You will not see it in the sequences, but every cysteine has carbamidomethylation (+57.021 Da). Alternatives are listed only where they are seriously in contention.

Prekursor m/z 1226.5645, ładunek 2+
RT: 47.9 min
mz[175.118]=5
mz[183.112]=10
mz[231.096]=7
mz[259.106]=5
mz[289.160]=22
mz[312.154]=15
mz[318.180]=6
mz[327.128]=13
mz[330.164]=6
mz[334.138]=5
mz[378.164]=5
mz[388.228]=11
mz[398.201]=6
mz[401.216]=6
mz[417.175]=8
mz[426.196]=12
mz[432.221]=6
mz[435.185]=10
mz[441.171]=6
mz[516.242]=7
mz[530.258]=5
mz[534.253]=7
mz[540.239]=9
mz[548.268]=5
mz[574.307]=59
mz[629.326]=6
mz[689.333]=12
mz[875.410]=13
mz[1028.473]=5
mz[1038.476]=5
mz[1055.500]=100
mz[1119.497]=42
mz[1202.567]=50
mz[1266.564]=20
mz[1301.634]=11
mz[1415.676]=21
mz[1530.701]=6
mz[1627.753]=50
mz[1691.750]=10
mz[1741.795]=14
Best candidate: VTEFGINPDNVFPM(ox)WDWVGGR
Posterior probability: 0.99
Modified residues: oxidation on M14 | Theoretical neutral mass: 2451.1318 Da | Share of listed intensity explained: 90% | Bonds covered: 11 of 20 | Observed mass: 2451.114 Da | Order not shown by the fragments: V1-E3, F4-G5, I6-N7, P8-V11, P13-M14
Interpreted peaks:
y1: 175.12
y3: 289.16
y4: 388.23
y5: 574.31
y6: 689.33
y7: 875.41
y9: 1119.50
y10: 1266.56
y14: 1691.75
b3: 330.16
b5: 534.25
y9-CH4SO: 1055.50
y10-CH4SO: 1202.57
y11-CH4SO: 1301.63
y12-CH4SO: 1415.68
y13-CH4SO: 1530.70
y14-CH4SO: 1627.75
y15-CH4SO: 1741.80
b2-H2O: 183.11
b3-H2O: 312.15
b5-H2O: 516.24
b6-H2O: 629.33
int(FGI): 318.18
int(NPD): 327.13
int(EFG): 334.14
int(TEF): 378.16
int(PDNV): 426.20
int(FGIN): 432.22
int(TEFG): 435.19
int(NPDN): 441.17

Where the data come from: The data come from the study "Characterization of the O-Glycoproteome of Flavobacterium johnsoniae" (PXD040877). The sample was prepared from Flavobacterium johnsoniae UW101. Sample details: strain: UW101; material: soluble fraction; extract: SDS-PAGE gel bands, trypsin digest. Digestion: trypsin. Source instrument: Orbitrap Fusion Lumos.